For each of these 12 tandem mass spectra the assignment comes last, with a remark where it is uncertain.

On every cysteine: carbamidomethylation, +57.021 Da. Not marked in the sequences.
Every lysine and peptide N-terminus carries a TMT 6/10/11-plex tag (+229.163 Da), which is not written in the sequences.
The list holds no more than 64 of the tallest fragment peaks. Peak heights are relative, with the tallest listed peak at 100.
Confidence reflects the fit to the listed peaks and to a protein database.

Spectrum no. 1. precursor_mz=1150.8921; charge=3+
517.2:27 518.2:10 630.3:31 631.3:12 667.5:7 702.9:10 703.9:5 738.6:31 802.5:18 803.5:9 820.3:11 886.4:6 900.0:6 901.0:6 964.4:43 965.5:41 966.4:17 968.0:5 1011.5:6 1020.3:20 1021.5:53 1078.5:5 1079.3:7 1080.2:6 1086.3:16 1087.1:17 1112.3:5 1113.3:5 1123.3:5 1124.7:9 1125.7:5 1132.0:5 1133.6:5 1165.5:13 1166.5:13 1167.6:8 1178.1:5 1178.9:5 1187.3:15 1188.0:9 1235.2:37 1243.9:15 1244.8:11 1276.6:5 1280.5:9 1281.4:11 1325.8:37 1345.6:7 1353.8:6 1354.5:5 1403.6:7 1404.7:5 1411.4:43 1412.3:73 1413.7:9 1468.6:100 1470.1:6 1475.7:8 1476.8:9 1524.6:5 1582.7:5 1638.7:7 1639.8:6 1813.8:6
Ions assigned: {"y4": 517.2, "y4 isotope": 518.2, "y5": 630.3, "y5 isotope": 631.3, "b8^2+": 667.5, "b9^2+": 702.9, "b10^2+": 738.6, "y7": 802.5, "y7 isotope": 803.5, "b11^2+": 820.3, "b12^2+": 900.0, "b13^2+": 964.4, "b14-18^2+": 1011.5, "b14^2+": 1020.3, "y9": 1078.5, "b15^2+": 1086.3, "y10": 1165.5, "b17-18^2+": 1178.1, "b17^2+": 1187.3, "b18^2+": 1243.9, "b7": 1276.6, "y11": 1280.5, "b20^2+": 1353.8, "y12 or b21^2+": 1411.4, "b10": 1475.7, "b10 isotope": 1476.8, "y13": 1524.6}
Potential peptides:
1. KIEECGTGAAYCQIMDSIYGDLPMNR (very strong)

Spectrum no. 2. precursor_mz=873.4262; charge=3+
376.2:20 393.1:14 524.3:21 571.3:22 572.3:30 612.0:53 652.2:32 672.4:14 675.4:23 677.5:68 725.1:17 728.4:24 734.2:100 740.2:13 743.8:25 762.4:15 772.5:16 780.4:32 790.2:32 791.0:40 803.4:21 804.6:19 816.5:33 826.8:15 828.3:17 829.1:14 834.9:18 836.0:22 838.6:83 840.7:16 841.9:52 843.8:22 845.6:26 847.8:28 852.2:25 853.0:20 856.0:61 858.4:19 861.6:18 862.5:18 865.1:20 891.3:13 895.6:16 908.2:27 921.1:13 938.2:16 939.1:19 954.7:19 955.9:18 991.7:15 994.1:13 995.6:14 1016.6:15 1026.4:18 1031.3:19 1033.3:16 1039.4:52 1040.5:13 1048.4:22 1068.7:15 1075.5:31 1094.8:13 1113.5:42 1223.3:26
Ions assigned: -
Potential peptides: not identified

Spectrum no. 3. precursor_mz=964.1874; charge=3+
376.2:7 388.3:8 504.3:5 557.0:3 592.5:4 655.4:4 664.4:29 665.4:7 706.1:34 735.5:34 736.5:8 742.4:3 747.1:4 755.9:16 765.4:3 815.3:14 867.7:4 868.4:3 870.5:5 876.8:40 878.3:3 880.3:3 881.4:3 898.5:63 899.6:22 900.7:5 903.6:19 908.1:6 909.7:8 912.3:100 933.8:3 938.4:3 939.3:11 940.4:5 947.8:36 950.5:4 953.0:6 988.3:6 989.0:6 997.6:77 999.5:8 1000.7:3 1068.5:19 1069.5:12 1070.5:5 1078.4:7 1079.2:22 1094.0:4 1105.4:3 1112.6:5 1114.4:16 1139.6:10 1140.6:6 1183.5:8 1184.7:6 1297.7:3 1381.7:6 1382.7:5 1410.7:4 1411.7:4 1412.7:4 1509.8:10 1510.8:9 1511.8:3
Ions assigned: {"y1": 376.2, "b2": 388.3, "y2": 504.3, "b5": 655.4, "y3": 664.4, "y3 isotope": 665.4, "b13^2+": 706.1, "y4": 735.5, "y4 isotope": 736.5, "b6": 742.4, "b14^2+": 755.9, "b8": 870.5, "b16^2+": 876.8, "y5": 898.5, "y5 isotope": 899.6, "b17^2+": 912.3, "b18^2+": 947.8, "y6": 997.6, "b9": 999.5, "b9 isotope": 1000.7, "y7": 1068.5, "y7 isotope": 1069.5, "b10": 1112.6, "b21^2+": 1114.4, "y8": 1139.6, "y8 isotope": 1140.6, "b11": 1183.5, "b11 isotope": 1184.7, "b12": 1297.7, "y10": 1381.7, "y10 isotope": 1382.7, "b13": 1410.7, "b13 isotope": 1411.7, "b14": 1509.8, "b14 isotope": 1510.8}
Potential peptides:
1. GTPGLSGAELANLVNQAAVYACQK (very strong)

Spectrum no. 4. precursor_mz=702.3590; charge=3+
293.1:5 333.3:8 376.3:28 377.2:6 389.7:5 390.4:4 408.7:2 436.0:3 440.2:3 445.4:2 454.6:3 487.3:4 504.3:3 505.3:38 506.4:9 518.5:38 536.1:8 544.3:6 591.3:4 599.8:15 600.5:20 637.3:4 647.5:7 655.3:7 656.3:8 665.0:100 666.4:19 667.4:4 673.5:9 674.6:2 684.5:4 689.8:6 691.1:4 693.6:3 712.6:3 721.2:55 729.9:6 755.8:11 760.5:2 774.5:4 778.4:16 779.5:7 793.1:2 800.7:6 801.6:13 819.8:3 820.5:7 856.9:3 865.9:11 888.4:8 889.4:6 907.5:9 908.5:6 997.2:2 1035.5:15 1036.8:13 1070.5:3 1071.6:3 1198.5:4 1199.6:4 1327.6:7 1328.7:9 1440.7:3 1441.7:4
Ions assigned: {"y3^2+": 333.3, "y1": 376.3, "y1 isotope": 377.2, "y4^2+": 389.7, "y2-18": 487.3, "y2": 505.3, "y2 isotope": 506.4, "b7^2+": 518.5, "b3": 544.3, "b8^2+": 599.8, "b4-17": 656.3, "y8^2+": 666.4, "b4": 673.5, "b4 isotope": 674.6, "b10^2+": 721.2, "y4-18": 760.5, "b5": 774.5, "y4": 778.4, "y4 isotope": 779.5, "b12^2+": 865.9, "b6": 888.4, "y5": 907.5, "y5 isotope": 908.5, "b7": 1035.5, "y6": 1070.5, "b8": 1198.5, "y7-18": 1199.6, "b9": 1327.6, "b10": 1440.7}
Potential peptides:
1. SNIETNFYELCEK (very strong)

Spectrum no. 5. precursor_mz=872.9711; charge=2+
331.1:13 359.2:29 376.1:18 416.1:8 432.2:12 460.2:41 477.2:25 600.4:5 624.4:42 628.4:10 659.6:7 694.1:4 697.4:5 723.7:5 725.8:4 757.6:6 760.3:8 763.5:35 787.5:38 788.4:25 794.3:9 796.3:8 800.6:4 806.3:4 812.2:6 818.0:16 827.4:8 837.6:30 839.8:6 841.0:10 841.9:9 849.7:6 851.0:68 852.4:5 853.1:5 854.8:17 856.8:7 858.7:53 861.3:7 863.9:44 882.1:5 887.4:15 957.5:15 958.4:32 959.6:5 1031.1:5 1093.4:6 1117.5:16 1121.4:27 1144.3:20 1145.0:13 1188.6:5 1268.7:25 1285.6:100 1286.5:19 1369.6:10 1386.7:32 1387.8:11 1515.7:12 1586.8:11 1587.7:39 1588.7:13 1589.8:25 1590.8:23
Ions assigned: {"a1": 331.1, "b1": 359.2, "y1": 376.1, "a2": 432.2, "b2": 460.2, "y2": 477.2, "a4": 600.4, "y3": 624.4, "b4": 628.4, "y10^2+": 694.1, "a5": 760.3, "y4": 787.5, "y5": 858.7, "precursor-18^2+": 863.9, "b6": 887.4, "y6": 957.5, "b7": 958.4, "b7 isotope": 959.6, "a8": 1093.4, "y7": 1117.5, "b8": 1121.4, "y8": 1188.6, "b9": 1268.7, "y9": 1285.6, "y9 isotope": 1286.5, "b10": 1369.6, "y10": 1386.7, "y10 isotope": 1387.8}
Potential peptides:
1. ETPACVAYFTK (very strong)

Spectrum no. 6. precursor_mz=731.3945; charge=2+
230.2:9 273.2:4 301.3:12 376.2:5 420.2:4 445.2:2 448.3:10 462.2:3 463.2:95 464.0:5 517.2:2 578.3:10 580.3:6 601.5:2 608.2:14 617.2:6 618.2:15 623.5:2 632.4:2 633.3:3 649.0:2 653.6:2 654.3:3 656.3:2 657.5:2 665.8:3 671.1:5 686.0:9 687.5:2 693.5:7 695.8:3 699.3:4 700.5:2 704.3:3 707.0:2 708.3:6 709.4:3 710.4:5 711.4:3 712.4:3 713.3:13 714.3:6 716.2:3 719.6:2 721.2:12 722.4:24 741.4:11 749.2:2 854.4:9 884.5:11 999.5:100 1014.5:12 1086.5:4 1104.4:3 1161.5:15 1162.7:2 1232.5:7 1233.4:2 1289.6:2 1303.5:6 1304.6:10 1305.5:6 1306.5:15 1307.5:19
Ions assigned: {"a1": 273.2, "b1": 301.3, "y1": 376.2, "a2": 420.2, "b2": 448.3, "y2": 463.2, "precursor-18^2+": 722.4, "b7": 999.5, "y7": 1014.5, "b8": 1086.5, "y8": 1161.5}
Potential peptides:
1. AM[+15.9949]YYGPASK (moderate)

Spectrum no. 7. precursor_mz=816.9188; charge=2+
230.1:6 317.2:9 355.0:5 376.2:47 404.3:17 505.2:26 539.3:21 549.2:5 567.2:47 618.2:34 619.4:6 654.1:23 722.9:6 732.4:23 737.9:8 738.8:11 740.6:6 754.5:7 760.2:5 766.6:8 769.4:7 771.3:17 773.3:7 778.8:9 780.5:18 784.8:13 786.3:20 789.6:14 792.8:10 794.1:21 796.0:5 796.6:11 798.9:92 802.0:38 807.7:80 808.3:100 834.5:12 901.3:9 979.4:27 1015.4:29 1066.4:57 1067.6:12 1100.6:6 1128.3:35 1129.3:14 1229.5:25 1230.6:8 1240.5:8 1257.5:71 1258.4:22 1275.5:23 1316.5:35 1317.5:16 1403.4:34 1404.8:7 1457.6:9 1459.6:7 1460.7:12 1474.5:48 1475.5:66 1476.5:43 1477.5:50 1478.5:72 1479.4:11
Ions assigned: {"b1": 317.2, "y1": 376.2, "b2": 404.3, "y2": 505.2, "a3": 539.3, "b3-18": 549.2, "b3": 567.2, "y3": 618.2, "y3 isotope": 619.4, "b4": 654.1, "y4": 732.4, "precursor-18^2+": 807.7, "b6": 901.3, "y6": 979.4, "b7": 1015.4, "y7": 1066.4, "y7 isotope": 1067.6, "a8": 1100.6, "b8": 1128.3, "b8 isotope": 1129.3, "y8": 1229.5, "y8 isotope": 1230.6, "b9-17": 1240.5, "b9": 1257.5, "b9 isotope": 1258.4, "y9": 1316.5, "y9 isotope": 1317.5}
Potential peptides:
1. SSYSCSNLEK (very strong)

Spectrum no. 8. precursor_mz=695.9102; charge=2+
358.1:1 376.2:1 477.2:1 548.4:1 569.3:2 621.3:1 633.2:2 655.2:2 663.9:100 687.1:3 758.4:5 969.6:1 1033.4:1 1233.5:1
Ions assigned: -
Potential peptides: unidentified

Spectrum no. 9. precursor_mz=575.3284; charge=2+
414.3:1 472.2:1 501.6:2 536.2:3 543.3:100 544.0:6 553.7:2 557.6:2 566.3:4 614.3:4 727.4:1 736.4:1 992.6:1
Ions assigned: -
Potential peptides: no peptide assigned

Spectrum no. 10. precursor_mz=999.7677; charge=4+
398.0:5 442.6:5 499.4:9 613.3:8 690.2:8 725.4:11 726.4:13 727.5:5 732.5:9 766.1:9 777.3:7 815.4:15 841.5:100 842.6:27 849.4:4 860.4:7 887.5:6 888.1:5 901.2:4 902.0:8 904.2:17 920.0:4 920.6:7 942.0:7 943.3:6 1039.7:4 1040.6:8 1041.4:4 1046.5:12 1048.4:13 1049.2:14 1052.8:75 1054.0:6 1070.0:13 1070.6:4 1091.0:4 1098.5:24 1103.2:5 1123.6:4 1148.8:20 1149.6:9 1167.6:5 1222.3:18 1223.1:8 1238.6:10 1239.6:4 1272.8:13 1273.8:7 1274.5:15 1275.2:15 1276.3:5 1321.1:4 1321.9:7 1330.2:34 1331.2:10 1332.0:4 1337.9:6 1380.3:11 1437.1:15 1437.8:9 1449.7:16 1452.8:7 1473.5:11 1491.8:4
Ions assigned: {"b3": 499.4, "b4": 613.3, "y6": 690.2, "y14^2+": 725.4, "b5": 726.4, "b5 isotope": 727.5, "y18^3+": 732.5, "y19^3+": 766.1, "y20^3+": 815.4, "b6": 841.5, "b6 isotope": 842.6, "y8": 860.4, "y15^2+": 904.2, "b16-18^2+": 942.0, "b25^3+ or y27-18^3+": 1046.5, "y17^2+": 1048.4, "y27^3+ or b8": 1052.8, "b26^3+": 1070.0, "y28^3+": 1091.0, "y18^2+": 1098.5, "b9": 1123.6, "y19^2+": 1148.8, "y11": 1167.6, "y20^2+": 1222.3, "b10": 1238.6, "b10 isotope": 1239.6, "y21^2+": 1272.8, "b19^2+": 1274.5, "y22^2+": 1330.2, "b11": 1337.9, "y24^2+": 1437.1, "y14": 1449.7, "b12": 1452.8}
Potential peptides:
1. LVGNLDPNADVDTFTVCEKPGQGIHAVSELADR (very strong)

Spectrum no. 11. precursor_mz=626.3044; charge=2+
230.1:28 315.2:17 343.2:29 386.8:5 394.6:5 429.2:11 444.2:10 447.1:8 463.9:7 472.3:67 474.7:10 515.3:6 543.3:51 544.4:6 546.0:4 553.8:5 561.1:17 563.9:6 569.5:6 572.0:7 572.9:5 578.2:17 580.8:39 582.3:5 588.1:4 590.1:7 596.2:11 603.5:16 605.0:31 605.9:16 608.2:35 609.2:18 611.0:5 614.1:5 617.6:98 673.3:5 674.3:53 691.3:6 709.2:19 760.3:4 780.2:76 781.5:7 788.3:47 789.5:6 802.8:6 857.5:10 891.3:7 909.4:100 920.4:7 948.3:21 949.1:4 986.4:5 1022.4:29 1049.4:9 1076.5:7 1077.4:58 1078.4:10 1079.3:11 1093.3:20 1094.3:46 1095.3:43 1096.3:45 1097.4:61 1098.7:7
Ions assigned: {"a1": 315.2, "b1": 343.2, "a2": 444.2, "y3-17": 447.1, "b2": 472.3, "a3": 515.3, "b3": 543.3, "b3 isotope": 544.4, "y4-17": 561.1, "y4": 578.2, "precursor-18^2+": 617.6, "b4": 674.3, "y5-18": 691.3, "y5": 709.2, "y6": 780.2, "b5": 788.3, "b5 isotope": 789.5, "y7-18": 891.3, "y7": 909.4, "a6": 920.4, "b6": 948.3, "a7": 1049.4, "b7": 1077.4, "b7 isotope": 1078.4}
Potential peptides:
1. IEAMNCER (very strong)

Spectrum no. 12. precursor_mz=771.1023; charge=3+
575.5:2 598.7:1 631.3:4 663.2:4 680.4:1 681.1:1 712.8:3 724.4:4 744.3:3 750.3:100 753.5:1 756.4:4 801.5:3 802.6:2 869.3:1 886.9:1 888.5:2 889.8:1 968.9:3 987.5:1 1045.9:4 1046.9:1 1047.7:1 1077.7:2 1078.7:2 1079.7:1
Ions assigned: -
Potential peptides: no peptide assigned

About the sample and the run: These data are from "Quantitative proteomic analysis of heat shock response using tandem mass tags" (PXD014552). Sample from Saccharomyces cerevisiae. Fragments were measured at unit resolution, so match them within 0.5 m/z.